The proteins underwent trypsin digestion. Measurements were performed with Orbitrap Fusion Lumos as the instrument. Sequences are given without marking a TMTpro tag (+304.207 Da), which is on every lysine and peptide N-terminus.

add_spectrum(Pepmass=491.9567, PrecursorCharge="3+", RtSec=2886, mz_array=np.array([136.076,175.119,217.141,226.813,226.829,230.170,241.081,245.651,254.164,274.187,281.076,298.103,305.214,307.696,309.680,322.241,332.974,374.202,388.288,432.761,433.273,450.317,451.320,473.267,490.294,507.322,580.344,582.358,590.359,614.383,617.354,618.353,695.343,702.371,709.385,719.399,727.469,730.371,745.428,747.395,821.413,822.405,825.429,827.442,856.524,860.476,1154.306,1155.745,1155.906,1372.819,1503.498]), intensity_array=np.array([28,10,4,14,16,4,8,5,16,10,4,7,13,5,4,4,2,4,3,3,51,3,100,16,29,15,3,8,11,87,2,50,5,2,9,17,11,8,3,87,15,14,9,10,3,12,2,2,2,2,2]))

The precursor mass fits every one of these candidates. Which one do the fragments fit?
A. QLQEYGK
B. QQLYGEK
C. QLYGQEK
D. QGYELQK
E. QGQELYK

E. b and y ions matched in the spectrum: 2 for A, 2 for B, 2 for C, 3 for D and 9 for E.

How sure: very high
Explained peaks:
- 451.320: y1 +K
- 614.383: y2 +Y
- 307.696: y2++
- 727.469: y3 +L
- 433.273: b1 +Q
- 490.294: b2 +G
- 618.353: b3 +Q
- 747.395: b4 +E
- 860.476: b5 +L
- 473.267: b2-NH3
- 730.371: b4-NH3
- 590.359: a3
- 719.399: a4
- 136.076: imm(Y)
- 305.214: cleaved tag